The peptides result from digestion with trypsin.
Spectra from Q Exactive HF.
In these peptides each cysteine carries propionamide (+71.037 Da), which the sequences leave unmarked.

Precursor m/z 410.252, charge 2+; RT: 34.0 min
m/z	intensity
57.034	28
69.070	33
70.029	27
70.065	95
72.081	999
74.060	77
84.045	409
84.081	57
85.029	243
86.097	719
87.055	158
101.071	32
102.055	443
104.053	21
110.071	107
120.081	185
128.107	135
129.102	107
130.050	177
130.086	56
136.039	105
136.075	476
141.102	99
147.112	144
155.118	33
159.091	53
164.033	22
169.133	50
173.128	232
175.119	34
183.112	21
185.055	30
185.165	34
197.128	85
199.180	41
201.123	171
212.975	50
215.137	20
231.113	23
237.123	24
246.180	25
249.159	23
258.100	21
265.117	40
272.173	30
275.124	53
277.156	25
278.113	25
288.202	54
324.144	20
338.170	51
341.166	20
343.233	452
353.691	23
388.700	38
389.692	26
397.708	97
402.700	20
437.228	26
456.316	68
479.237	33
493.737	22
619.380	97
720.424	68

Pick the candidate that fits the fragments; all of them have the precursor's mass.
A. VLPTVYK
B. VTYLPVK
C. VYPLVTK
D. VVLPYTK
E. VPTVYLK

Answer: B

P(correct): 99%
Peak annotations:
- Imm-P, 70.07
- Imm-V, 72.08
- Imm-T, 74.06
- Imm-K-NH3, 84.08
- Imm-L/I, 86.10
- y1-H2O+, 129.10
- y1-NH3+, 130.09
- Imm-Y, 136.08
- y1+, 147.11
- internal PV-CO, 169.13
- a2+, 173.13
- b2-H2O+, 183.11
- internal PV, 197.13
- b2+, 201.12
- internal TY-CO, 237.12
- y2+, 246.18
- internal YL-CO, 249.16
- internal TY, 265.12
- internal YL, 277.16
- y3+, 343.23
- y4+, 456.32
- y5+, 619.38
- y6+, 720.42